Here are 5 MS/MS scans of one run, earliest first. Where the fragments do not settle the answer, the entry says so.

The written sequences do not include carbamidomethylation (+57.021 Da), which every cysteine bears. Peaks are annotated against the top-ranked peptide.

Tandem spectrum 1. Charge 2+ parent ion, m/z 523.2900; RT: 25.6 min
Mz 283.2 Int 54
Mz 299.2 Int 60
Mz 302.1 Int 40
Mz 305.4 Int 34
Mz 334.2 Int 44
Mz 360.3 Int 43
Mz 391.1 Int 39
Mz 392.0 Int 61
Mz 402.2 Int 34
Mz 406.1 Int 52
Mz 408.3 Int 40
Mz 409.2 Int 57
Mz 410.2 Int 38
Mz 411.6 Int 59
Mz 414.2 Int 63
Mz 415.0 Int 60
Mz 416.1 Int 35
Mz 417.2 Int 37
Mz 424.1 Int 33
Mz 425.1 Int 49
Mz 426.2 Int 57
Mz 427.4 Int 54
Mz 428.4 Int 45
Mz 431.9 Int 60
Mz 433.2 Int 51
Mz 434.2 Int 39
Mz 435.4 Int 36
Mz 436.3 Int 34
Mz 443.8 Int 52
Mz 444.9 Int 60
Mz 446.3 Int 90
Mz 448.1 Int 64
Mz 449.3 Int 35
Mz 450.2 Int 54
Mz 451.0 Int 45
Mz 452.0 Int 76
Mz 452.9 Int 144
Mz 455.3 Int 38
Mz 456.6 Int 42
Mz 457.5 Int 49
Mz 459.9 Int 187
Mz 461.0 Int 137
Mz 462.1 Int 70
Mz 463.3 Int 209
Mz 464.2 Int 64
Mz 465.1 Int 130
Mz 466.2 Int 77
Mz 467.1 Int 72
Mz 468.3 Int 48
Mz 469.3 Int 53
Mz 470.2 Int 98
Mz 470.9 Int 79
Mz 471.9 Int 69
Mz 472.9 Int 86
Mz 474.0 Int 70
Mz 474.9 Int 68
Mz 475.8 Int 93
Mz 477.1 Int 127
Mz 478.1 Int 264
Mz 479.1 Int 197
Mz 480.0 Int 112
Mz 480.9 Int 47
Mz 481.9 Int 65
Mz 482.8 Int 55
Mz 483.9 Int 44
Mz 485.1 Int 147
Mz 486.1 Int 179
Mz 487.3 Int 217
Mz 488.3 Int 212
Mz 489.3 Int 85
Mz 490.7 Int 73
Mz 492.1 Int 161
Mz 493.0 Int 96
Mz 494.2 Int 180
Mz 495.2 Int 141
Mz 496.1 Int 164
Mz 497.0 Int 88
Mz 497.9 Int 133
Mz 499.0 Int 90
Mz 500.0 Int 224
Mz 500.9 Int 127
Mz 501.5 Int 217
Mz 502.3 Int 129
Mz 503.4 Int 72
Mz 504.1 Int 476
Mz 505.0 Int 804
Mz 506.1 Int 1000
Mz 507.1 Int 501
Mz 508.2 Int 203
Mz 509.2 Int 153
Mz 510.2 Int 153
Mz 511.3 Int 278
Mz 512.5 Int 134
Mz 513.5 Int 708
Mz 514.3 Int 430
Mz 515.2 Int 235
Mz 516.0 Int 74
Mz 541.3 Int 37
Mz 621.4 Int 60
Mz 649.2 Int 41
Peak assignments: no ion series assigned
Proposed peptide: unidentified
Observed mass: 1044.565 Da

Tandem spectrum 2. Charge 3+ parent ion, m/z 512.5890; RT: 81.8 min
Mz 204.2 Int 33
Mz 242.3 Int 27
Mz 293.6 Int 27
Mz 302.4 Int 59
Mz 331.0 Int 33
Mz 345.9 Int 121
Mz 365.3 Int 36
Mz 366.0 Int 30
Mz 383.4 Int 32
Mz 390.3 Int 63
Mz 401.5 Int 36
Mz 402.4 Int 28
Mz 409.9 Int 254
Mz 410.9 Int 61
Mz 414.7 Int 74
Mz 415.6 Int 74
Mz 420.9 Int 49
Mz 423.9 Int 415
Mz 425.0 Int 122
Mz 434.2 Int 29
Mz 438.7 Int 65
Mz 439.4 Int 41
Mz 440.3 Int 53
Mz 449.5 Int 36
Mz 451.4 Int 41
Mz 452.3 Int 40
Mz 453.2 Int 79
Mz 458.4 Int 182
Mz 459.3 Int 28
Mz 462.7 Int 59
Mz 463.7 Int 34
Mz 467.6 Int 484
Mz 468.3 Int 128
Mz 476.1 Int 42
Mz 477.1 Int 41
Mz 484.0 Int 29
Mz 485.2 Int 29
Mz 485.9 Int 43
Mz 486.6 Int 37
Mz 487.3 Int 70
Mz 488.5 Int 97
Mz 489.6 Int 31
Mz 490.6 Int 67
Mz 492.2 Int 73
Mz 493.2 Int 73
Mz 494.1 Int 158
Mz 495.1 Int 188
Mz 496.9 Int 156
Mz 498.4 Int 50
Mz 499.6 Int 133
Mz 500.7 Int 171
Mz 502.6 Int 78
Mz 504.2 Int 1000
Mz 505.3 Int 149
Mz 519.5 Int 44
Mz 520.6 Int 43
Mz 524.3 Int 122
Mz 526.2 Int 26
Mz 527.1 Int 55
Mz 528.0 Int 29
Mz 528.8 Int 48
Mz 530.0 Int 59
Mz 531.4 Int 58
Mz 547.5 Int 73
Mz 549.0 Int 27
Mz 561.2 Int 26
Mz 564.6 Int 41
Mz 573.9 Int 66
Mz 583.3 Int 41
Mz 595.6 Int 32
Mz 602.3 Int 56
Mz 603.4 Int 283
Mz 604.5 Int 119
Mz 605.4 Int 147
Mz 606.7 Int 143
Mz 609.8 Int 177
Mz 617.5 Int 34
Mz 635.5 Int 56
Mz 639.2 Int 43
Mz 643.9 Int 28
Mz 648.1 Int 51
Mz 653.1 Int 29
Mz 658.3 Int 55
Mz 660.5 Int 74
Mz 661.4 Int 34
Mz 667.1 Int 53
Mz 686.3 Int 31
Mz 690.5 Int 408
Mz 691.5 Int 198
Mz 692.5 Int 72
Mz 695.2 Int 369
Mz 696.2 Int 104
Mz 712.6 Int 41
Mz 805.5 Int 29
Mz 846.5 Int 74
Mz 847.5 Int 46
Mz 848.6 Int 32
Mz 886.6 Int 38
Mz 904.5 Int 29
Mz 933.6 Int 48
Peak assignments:
458.4 → y9-H2O++
467.6 → y9++
504.2 → a5
603.4 → b13++ or b6
805.5 → y7
933.6 → y9
Proposed peptide: MEEAAAGATKASSRR
Estimated confidence: 0.75
Alternative assignments: none of these (0.25)
Observed mass: 1534.745 Da

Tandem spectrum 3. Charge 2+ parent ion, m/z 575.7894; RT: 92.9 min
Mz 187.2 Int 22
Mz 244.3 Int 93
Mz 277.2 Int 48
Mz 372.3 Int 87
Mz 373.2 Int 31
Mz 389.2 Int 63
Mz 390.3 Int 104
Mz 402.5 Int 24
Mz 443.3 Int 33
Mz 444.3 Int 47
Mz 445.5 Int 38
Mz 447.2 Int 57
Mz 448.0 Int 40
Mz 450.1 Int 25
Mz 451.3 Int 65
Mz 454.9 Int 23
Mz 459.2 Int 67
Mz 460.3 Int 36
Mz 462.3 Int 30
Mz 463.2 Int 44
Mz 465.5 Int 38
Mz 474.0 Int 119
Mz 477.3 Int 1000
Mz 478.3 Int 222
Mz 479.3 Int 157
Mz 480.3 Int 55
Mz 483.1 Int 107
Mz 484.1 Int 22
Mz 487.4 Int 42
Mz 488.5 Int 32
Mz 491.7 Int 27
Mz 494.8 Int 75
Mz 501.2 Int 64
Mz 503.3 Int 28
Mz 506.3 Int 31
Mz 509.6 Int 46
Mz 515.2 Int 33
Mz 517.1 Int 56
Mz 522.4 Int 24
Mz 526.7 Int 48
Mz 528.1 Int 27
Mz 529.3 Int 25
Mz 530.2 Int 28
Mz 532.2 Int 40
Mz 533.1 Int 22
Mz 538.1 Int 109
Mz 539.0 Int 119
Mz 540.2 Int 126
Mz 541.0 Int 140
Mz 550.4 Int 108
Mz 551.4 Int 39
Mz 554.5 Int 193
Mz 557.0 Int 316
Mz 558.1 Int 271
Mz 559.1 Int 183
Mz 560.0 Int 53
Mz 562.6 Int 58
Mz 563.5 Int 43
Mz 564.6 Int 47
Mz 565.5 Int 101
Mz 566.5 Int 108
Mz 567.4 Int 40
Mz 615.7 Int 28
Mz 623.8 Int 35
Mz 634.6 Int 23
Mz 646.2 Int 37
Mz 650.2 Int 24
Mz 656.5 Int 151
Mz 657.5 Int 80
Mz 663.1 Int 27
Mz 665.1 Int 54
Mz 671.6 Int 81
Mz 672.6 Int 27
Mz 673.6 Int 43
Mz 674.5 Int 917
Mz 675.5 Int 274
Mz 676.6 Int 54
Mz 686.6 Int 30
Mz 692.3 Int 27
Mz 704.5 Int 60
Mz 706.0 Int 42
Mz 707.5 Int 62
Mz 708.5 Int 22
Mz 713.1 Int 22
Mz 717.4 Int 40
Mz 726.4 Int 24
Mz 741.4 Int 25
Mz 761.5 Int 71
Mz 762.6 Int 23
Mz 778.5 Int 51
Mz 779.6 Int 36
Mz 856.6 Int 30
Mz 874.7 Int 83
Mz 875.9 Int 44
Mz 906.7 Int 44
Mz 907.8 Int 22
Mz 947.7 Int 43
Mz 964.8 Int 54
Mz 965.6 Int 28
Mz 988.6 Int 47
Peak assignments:
390.3 → y3
444.3 → b4
447.2 → y4
707.5 → y6
708.5 → y6 isotope
778.5 → y7
Proposed peptide: DEQAFLGKDK
Estimated confidence: 0.90
Modified residues: none
Intensity explained: 4%
Bonds covered: 4 of 9
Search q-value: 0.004
Protein match: Consortin (CNST, Q6PJW8)
Residues: 97-106
Organism: Homo sapiens
Observed mass: 1149.564 Da

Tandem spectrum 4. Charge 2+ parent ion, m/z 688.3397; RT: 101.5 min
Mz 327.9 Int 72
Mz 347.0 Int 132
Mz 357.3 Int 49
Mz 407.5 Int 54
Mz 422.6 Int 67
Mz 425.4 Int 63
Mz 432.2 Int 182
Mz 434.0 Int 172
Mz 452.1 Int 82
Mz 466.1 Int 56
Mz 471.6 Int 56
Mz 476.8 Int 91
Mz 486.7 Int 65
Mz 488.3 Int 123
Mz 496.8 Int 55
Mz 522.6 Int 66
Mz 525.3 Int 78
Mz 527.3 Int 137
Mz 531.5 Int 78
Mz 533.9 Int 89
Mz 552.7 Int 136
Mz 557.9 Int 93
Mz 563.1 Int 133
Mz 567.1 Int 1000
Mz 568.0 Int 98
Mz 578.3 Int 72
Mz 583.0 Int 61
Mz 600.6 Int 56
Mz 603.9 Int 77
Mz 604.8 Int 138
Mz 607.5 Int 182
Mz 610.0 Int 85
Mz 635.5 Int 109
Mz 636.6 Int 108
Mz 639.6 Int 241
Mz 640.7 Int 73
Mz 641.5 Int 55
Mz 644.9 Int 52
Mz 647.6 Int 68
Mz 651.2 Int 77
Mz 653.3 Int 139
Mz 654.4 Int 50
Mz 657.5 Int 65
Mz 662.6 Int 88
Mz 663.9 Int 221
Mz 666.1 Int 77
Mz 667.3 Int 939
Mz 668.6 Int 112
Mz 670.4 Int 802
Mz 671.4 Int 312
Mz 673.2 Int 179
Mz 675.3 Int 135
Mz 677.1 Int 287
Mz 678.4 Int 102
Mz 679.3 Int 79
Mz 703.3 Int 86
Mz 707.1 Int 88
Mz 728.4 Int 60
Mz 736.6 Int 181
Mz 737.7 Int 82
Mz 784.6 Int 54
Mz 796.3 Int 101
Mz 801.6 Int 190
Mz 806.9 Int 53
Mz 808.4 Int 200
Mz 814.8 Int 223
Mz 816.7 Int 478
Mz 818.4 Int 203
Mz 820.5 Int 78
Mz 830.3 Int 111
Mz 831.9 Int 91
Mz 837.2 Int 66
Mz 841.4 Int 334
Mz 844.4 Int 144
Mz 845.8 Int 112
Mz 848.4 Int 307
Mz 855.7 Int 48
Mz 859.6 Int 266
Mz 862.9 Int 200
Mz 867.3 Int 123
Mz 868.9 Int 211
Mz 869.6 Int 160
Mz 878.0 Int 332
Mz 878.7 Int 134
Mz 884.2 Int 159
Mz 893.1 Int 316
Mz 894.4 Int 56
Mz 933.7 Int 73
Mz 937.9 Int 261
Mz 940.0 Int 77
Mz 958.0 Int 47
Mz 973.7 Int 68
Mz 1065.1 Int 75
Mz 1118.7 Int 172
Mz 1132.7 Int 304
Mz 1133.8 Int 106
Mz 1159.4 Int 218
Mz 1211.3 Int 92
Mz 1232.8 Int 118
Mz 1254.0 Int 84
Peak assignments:
357.3 → b4
432.2 → y3
525.3 → b6-H2O
567.1 → y9++
728.4 → y5-H2O
Proposed peptide: KGGNADSWQREK
Estimated confidence: 0.40
Alternative assignments: none of these (0.60)
Observed mass: 1374.665 Da

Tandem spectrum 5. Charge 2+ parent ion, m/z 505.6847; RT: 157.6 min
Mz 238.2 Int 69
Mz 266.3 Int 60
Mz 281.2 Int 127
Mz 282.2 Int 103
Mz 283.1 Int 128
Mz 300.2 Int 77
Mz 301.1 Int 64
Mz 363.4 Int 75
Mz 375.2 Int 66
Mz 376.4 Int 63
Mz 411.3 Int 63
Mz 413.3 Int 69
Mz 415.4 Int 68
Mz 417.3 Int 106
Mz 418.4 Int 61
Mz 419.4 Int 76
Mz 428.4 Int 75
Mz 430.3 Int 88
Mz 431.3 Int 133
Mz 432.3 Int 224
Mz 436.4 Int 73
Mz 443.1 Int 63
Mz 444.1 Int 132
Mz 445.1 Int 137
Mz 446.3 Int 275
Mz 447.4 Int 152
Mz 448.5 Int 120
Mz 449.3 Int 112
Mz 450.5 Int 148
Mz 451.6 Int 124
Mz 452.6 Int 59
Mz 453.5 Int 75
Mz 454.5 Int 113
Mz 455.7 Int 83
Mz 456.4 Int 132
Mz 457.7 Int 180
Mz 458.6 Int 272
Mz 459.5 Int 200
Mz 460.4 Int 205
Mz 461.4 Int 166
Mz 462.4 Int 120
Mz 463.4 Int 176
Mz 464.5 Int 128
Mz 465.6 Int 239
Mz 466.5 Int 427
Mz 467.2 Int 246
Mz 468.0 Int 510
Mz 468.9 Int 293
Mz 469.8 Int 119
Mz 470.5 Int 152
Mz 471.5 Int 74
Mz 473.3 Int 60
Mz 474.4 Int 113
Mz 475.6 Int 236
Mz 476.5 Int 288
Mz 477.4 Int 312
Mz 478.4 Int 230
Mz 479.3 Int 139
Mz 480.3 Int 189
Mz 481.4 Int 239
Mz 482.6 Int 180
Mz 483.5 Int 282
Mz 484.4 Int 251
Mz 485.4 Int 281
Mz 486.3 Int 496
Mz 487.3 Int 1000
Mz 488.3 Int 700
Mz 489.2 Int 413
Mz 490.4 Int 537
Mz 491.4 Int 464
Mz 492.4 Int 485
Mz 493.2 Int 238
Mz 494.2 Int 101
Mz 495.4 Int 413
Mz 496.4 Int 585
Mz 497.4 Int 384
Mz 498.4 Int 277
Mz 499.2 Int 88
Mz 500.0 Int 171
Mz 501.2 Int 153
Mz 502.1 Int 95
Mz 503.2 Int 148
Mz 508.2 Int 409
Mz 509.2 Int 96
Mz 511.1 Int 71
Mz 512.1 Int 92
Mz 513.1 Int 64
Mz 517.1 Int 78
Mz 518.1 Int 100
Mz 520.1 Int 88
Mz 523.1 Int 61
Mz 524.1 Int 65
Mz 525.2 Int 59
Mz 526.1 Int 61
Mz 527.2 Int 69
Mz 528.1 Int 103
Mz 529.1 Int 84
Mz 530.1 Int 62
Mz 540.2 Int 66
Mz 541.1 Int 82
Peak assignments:
375.2 → y3-H2O
503.2 → b4
508.2 → y4
509.2 → y4 isotope
Proposed peptide: EEEDDDMK
Estimated confidence: 0.70
Alternative assignments: none of these (0.30)
Observed mass: 1009.355 Da

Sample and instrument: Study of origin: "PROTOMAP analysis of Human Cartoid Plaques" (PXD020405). Sample source (organism): Homo sapiens. The study compares the proteome of ruptured (ulcerated) regions of human carotid atherosclerotic plaques with stable plaque tissue from the same specimens, using the PROTOMAP approach. Sample details: material: carotid atherosclerotic plaque tissue; clinical group: carotid atherosclerosis; method: SDS-PAGE in-gel tryptic digest, label-free LC-MS/MS; fraction: gel band 8. Digestion of the proteins employed trypsin. Spectra were acquired by CID fragmentation. Fragments were measured at unit resolution, so match them within 0.5 m/z.